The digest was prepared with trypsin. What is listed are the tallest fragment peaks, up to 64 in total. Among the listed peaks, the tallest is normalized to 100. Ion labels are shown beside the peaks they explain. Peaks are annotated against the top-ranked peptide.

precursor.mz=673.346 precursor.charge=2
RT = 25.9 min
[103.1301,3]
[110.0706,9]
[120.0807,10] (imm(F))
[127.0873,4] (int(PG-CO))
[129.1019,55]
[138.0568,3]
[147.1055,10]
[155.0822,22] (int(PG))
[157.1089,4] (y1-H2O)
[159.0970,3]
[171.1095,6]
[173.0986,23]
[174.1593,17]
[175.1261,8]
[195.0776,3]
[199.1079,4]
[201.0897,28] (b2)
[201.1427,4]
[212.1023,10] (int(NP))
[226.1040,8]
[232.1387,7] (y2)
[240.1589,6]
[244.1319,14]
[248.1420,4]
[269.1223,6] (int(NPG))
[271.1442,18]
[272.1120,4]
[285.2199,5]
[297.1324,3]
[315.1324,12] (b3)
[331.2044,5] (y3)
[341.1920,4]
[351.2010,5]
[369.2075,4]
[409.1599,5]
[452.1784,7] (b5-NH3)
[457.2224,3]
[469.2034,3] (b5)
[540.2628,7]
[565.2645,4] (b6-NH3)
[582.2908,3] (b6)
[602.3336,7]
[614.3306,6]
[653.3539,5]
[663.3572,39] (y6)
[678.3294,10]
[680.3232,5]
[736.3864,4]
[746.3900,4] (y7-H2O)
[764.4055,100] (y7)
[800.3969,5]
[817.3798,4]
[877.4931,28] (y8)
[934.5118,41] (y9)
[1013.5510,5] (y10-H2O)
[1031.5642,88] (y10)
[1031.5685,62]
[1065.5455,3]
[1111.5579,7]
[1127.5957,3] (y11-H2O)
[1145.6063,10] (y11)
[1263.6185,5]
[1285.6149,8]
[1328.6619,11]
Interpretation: AENPGITFGQVGR [0.99]
Modified residues: none; Formula: C58H92N18O19; Calculated mass: 1344.6786 Da; Share of listed intensity explained: 54%; Order taken from the database: A1-E2, F8-Q10, G12-R13